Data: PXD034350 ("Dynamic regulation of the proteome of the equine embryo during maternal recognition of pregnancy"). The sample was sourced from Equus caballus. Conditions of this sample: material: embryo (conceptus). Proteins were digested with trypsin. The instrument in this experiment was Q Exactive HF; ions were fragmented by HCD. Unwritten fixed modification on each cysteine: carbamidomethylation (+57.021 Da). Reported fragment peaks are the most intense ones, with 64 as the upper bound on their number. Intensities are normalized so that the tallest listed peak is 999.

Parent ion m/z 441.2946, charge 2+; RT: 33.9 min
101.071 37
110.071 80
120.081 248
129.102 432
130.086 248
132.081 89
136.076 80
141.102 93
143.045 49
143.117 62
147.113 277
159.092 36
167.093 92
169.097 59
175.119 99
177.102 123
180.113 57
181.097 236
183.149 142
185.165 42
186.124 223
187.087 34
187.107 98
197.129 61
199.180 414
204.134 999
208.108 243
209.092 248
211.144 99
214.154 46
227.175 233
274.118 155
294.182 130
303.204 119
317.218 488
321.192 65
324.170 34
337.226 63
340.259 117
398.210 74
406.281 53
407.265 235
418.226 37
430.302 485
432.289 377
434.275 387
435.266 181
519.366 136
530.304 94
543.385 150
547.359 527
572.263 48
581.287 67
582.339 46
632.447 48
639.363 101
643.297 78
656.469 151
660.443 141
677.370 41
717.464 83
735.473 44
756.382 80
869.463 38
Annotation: 204.134 = y2, 547.359 = b5-H2O, 317.218 = y3, 430.302 = y4, 129.102 = y1-H2O, 199.180 = internal-LI-CO, 434.275 = b4-H2O, 432.289 = p-H2O++, 147.113 = y1, 130.086 = y1-NH3, 209.092 = b2-NH3, 208.108 = b2-H2O, 227.175 = internal-LI, 186.124 = y2-H2O, 656.469 = y6, 543.385 = y5, 183.149 = internal-PL-CO, 660.443 = b6-H2O, 340.259 = internal-LII, 211.144 = internal-PL, 187.107 = y2-NH3, 717.464 = b7-H2O, 321.192 = b3-H2O, 735.473 = b7, 101.071 = a1
Peptide: QPLIIIGK - 0.99
Modifications: none; Calculated mass: 880.5746 Da; Explained intensity: 66%; Cleavages seen: 6 of 7; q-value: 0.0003; Neutral mass: 880.575 Da; Stretches of unproven order: Q1-P2